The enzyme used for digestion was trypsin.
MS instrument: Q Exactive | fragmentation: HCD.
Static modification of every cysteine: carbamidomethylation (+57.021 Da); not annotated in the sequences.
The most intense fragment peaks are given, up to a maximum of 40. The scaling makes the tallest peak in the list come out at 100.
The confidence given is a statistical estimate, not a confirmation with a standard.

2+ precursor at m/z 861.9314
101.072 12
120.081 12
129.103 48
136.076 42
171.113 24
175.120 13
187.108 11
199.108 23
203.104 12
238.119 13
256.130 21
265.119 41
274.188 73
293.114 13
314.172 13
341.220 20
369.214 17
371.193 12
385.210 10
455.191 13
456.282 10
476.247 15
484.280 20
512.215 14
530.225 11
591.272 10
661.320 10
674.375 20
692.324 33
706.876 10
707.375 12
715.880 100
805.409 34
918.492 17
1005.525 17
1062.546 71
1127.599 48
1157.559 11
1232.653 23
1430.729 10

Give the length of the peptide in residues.
Residues: 16.

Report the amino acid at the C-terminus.
That is arginine (R).

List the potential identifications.
EYPTGLGSLLTDSDVR
Match confidence: 0.99

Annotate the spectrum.
175.120 [y1], 274.188 [y2], 476.247 [y4], 591.272 [y5], 692.324 [y6], 805.409 [y7], 918.492 [y8], 1005.525 [y9], 1062.546 [y10], 1232.653 [y12], 715.880 [y14++], 293.114 [b2], 661.320 [b6], 706.876 [y14-H2O++], 530.225 [b5-H2O], 265.119 [a2], 199.108 [internal-PT], 238.119 [internal-PTG-H2O], 256.130 [internal-PTG], 369.214 [internal-PTGL], 136.076 [Imm-Y], 707.375 [y14-H2O++ M+1]
Probable second peptide in the scan: AVAELIPNELPTIDTK [z=2] - 171.113 [b2], 371.193 [b4], 484.280 [b5], 674.375 [y6], 1127.599 [y10]